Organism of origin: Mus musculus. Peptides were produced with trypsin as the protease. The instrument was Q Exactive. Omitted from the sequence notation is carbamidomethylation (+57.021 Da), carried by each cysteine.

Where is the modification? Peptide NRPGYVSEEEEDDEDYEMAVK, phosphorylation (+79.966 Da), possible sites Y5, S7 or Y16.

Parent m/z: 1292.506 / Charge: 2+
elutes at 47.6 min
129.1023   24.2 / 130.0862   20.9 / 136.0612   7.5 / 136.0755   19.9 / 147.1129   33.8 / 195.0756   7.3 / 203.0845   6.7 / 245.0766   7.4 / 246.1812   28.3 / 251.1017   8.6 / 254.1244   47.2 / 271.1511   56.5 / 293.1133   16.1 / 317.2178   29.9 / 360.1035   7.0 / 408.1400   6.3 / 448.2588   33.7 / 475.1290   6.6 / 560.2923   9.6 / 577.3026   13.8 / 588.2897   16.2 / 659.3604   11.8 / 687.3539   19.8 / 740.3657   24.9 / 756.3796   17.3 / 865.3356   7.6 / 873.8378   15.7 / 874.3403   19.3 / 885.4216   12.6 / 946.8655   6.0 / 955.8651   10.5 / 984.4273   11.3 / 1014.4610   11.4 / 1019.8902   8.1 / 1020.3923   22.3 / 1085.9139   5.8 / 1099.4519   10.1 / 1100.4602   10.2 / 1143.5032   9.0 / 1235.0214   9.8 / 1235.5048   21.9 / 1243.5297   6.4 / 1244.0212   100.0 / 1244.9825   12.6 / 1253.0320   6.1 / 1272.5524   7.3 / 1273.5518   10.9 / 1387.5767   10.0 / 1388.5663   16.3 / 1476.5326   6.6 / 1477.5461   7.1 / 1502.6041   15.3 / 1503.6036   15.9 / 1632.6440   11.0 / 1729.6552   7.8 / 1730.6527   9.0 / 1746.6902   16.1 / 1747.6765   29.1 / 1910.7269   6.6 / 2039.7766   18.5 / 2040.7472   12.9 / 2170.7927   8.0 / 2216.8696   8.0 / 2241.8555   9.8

The site that agrees with b5 at 588.2897 and b6 at 687.3539 is S7 and not Y5. Checked against y6 at 740.3657, y8 at 984.4273 and y9 at 1099.4519: S7 fits, no fit for Y16. The site of modification is S7; the peptide is NRPGYVS(+79.97)EEEEDDEDYEMAVK.

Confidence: 0.99
Fragment matches:
- 129.1023: y1-H2O
- 130.0862: y1-NH3
- 136.0755: Imm-Y
- 147.1129: y1
- 203.0845: int(MA)
- 245.0766: int(ED)
- 246.1812: y2
- 254.1244: b2-NH3
- 271.1511: b2
- 293.1133: int(YE)
- 317.2178: y3
- 360.1035: int(EDD)
- 408.1400: int(EDY)
- 448.2588: y4
- 475.1290: int(DDED)
- 560.2923: a5
- 577.3026: y5
- 588.2897: b5
- 659.3604: a6
- 687.3539: b6
- 740.3657: y6
- 756.3796: b7-H3PO4
- 873.8378: b15-H3PO4^2
- 874.3403: b15-H3PO4^2 isotope
- 885.4216: b8-H3PO4
- 984.4273: y8
- 1014.4610: b9-H3PO4
- 1019.8902: b17-H3PO4^2
- 1099.4519: y9
- 1100.4602: y9 isotope
- 1143.5032: b10-H3PO4
- 1243.5297: parent-H3PO4^2
- 1272.5524: b11-H3PO4
- 1273.5518: b11-H3PO4 isotope
- 1387.5767: b12-H3PO4
- 1502.6041: b13-H3PO4
- 1503.6036: b13-H3PO4 isotope
- 1730.6527: y14
- 1746.6902: b15-H3PO4